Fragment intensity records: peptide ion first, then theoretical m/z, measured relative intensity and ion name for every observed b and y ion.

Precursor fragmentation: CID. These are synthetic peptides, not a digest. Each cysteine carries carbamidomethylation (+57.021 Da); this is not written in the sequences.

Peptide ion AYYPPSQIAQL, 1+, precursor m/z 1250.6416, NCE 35
1119.547/21 = b10,
1016.541/25 = y9,
991.488/12 = b9,
920.451/17 = b8,
853.478/100 = y8,
807.367/6 = b7,
756.425/2 = y7,
495.224/3 = b4

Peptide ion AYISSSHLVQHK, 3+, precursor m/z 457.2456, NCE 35
649.846/3 = y11++,
568.315/100 = y10++,
511.773/32 = y9++,
468.257/2 = y8++,
348.192/3 = b3,
235.108/12 = b2,
206.619/13 = y3++

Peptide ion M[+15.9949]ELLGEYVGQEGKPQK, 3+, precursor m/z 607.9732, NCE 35
951.449/2 = b8,
871.463/5 = y8,
852.381/3 = b7,
838.403/15 = b15++,
774.374/5 = b14++,
773.417/85 = y14++,
716.875/100 = y13++,
689.317/2 = b6,
686.383/3 = y6,
660.333/86 = y12++,
631.822/7 = y11++,
567.301/9 = y10++,
557.341/4 = y5,
503.253/7 = b4,
500.319/1 = y4,
485.769/3 = y9++,
436.235/5 = y8++,
390.169/23 = b3,
372.224/6 = y3,
277.085/9 = b2

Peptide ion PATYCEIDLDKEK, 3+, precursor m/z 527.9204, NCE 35
1178.503/3 = b10,
989.515/3 = y8,
950.392/9 = b8,
860.472/10 = y7,
835.365/4 = b7,
747.388/51 = y6,
742.851/56 = y12++,
722.281/32 = b6,
718.324/18 = b12++,
707.332/100 = y11++,
656.808/15 = y10++,
653.803/4 = b11++,
632.361/21 = y5,
593.239/8 = b5,
575.276/22 = y9++,
519.277/31 = y4,
495.261/6 = y8++,
433.208/8 = b4,
430.740/24 = y7++,
404.250/12 = y3,
374.198/12 = y6++,
316.684/13 = y5++,
276.155/3 = y2,
270.145/35 = b3,
260.142/4 = y4++,
202.629/5 = y3++,
169.097/4 = b2

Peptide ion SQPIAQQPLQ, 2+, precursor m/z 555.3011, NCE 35
963.526/22 = b9,
894.504/4 = y8,
850.442/4 = b8,
753.389/58 = b7,
684.367/35 = y6,
625.330/100 = b6,
613.330/16 = y5,
497.272/14 = b5,
485.272/96 = y4,
426.235/24 = b4,
357.213/50 = y3,
260.160/3 = y2,
216.098/3 = b2

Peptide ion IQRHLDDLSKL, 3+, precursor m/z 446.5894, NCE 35
1078.564/4 = b9,
991.532/4 = b8,
878.448/6 = b7,
803.451/3 = y7,
763.421/3 = b6,
690.367/28 = y6,
648.394/4 = b5,
612.838/87 = y10++,
603.833/100 = b10++,
575.340/19 = y5,
548.809/41 = y9++,
539.786/90 = b9++,
535.310/29 = b4,
496.270/35 = b8++,
470.759/3 = y8++,
460.313/10 = y4,
439.728/88 = b7++,
402.229/32 = y7++,
398.251/4 = b3,
382.214/52 = b6++,
347.229/10 = y3,
324.701/32 = b5++,
288.174/3 = y5++,
268.159/9 = b4++,
260.197/6 = y2,
242.150/7 = b2,
199.629/3 = b3++,
132.102/7 = y1

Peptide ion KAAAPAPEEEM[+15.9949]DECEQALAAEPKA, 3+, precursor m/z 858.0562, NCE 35
1431.642/1 = y13,
1385.589/2 = b13,
1256.546/1 = b12,
1187.573/6 = y11,
1151.496/5 = y21++,
1141.519/2 = b11,
1129.483/100 = b21++,
1115.978/8 = y20++,
1067.451/2 = y19++,
1064.962/83 = b20++,
1031.933/16 = y18++,
1029.443/34 = b19++,
1027.542/5 = y10,
994.484/43 = b10,
937.383/18 = b17++,
901.864/9 = b16++,
898.499/6 = y9,
865.441/2 = b9,
837.835/5 = b15++,
789.842/1 = y14++,
773.313/5 = b14++,
770.441/10 = y8,
736.399/2 = b8,
716.325/1 = y13++,
699.404/13 = y7,
693.298/4 = b13++,
628.777/2 = b12++,
594.290/2 = y11++,
586.320/31 = y6,
515.282/15 = y5,
510.303/8 = b6,
444.245/18 = y4,
342.214/8 = b4,
315.203/21 = y3

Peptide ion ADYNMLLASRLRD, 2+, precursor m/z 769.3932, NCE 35
1135.556/1 = b10,
733.875/2 = y12++,
717.400/3 = y6,
708.302/2 = b6,
702.874/9 = b12++,
676.361/100 = y11++,
646.363/2 = y5,
624.824/1 = b11++,
595.218/3 = b5,
537.808/1 = y9++

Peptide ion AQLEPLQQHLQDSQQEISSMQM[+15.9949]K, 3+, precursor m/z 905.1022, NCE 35
1427.614/2 = y12,
1312.587/3 = y11,
1286.685/1 = b11,
1284.097/2 = b22++,
1257.602/42 = y21++,
1225.555/3 = y10,
1210.579/3 = b21++,
1201.060/24 = y20++,
1158.627/1 = b10,
1146.550/3 = b20++,
1136.538/100 = y19++,
1097.497/5 = y9,
1081.030/2 = b19++,
1037.514/5 = b18++,
1031.470/3 = y17++,
993.998/14 = b17++,
969.438/6 = y8,
967.441/3 = y16++,
937.456/8 = b16++,
872.934/9 = b15++,
840.395/8 = y7,
834.882/1 = y14++,
808.905/5 = b14++,
780.425/2 = b7,
778.340/2 = y13++,
727.311/17 = y6,
701.360/2 = b12++,
652.366/2 = b6,
643.846/1 = b11++,
640.279/6 = y5,
553.247/2 = y4,
442.230/7 = b4,
313.187/3 = b3